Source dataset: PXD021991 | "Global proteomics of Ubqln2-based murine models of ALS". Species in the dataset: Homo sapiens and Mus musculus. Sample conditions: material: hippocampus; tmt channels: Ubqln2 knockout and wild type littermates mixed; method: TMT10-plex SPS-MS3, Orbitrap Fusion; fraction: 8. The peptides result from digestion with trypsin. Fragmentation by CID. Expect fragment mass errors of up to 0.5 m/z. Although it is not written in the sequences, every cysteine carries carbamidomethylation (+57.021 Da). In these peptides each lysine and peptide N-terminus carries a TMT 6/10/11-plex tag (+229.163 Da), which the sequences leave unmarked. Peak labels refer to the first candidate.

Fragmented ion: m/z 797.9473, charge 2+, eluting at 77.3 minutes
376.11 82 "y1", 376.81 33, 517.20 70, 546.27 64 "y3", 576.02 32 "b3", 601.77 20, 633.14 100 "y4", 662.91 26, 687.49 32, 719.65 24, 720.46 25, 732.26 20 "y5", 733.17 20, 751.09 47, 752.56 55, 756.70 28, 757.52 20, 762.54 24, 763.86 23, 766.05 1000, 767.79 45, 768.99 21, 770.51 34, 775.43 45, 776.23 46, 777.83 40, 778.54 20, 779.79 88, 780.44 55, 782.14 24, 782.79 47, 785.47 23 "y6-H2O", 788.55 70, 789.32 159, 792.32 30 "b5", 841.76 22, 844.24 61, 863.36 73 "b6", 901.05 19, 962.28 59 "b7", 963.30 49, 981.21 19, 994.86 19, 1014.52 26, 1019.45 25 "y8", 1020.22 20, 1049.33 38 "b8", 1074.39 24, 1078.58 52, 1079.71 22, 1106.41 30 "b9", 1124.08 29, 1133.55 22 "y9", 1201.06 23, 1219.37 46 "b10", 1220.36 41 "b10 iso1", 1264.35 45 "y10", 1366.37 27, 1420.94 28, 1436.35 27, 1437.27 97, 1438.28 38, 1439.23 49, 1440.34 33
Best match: TMNSEAVSGLK - 0.99
Molecular formula: C62[13C]8H121N15[15N]2O22S
Explained intensity: 20%
Bonds covered: 9 of 10
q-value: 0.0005
From protein: Tudor domain-containing protein 3 (Tdrd3, Q91W18)
Residues: 553-563
Species: Mus musculus
Measured neutral mass: 1593.880 Da